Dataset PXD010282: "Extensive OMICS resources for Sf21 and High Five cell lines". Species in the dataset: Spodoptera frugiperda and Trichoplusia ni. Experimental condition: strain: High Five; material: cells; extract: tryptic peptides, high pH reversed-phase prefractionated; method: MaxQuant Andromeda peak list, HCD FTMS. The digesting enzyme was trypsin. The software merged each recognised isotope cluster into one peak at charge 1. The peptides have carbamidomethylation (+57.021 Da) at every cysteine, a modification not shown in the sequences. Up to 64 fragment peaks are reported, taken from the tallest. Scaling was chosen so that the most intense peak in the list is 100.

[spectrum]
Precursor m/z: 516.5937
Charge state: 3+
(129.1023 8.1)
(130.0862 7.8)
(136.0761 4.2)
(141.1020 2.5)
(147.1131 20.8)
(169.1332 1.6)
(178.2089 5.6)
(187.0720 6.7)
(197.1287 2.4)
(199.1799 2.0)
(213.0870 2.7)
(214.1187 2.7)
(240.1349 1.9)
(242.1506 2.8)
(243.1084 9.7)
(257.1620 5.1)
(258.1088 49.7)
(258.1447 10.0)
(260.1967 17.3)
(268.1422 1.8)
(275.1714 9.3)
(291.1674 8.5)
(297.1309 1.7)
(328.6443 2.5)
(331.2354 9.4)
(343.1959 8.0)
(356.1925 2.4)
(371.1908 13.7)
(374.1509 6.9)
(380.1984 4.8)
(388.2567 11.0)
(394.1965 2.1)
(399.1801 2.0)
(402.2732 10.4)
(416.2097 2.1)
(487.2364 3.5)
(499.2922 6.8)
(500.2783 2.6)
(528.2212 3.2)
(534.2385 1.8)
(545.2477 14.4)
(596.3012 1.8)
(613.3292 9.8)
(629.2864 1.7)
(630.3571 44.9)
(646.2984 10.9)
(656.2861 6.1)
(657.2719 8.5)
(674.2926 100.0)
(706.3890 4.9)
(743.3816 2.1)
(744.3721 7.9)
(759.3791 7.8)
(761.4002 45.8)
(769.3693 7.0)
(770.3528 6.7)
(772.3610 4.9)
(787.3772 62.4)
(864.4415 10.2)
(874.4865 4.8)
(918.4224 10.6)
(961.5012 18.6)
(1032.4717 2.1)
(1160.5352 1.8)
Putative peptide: QRMEELMNQLQK
Probability correct: 99%
Monoisotopic mass: 1546.7596 Da; Explained intensity: 70%; Cleavages seen: 9 of 11; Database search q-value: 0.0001; Neutral mass: 1546.759 Da; Order not shown by the fragments: Q1-M3
Peak identities:
y1-H2O	129.10
y1-NH3	130.09
y1	147.11
int(QL)	242.15
int(NQ)	243.11
y2-H2O	257.16
y2-NH3	258.14
b2-NH3	268.14
y2	275.17
b5-H2O^2+	328.64
int(NQL)	356.19
int(MNQ)	374.15
y3	388.26
b6^2+	394.20
b3-NH3	399.18
b3	416.21
int(LMNQ)	487.24
y4-NH3	499.29
b4-NH3	528.22
b4	545.25
y5-NH3	613.33
y5	630.36
a5	646.30
b5-H2O	656.29
b5-NH3	657.27
b5	674.29
y6-NH3	744.37
a6	759.38
y6	761.40
b6-H2O	769.37
b6-NH3	770.35
b6	787.38
y7	874.49
b7	918.42
b8	1032.47
b9	1160.54